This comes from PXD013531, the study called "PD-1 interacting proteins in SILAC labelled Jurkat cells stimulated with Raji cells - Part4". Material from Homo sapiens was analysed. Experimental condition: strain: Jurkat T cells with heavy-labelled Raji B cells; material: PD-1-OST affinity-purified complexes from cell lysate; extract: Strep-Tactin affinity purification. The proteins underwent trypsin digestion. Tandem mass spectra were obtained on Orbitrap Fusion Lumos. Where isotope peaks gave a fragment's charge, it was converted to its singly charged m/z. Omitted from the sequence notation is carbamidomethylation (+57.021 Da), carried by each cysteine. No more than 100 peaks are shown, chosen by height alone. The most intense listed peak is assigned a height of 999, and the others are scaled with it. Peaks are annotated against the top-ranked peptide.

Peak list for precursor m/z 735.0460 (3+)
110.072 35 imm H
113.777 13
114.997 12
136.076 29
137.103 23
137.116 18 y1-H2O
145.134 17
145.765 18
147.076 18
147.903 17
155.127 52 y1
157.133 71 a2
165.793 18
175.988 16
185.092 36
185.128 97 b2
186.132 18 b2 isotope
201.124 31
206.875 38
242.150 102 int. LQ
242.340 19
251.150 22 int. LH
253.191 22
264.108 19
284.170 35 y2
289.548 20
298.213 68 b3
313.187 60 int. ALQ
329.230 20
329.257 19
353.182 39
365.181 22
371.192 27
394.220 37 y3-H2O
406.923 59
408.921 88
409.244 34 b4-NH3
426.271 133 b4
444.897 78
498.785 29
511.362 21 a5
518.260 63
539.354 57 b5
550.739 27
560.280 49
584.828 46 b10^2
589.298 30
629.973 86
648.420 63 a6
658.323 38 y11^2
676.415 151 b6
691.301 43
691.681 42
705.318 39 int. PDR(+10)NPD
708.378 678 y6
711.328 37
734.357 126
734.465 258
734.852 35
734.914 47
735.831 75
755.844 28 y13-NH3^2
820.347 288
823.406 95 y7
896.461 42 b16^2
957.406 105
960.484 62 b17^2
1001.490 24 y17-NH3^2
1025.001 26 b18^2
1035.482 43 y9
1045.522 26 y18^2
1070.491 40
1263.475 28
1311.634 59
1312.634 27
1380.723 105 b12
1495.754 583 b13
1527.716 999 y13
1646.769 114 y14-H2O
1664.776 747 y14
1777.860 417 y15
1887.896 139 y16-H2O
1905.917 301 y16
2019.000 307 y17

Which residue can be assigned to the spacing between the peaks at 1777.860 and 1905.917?
Gap of 128.057 observed, consistent with residue mass 128.059 for glutamine (Q).

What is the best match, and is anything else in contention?
LALQLHPDR(+10)NPDDPQAQEK(+8) - almost certain, 99%

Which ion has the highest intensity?
The peak at m/z 1527.716 is y13: the last 13 residues (PDRNPDDPQAQEK), charge 1+.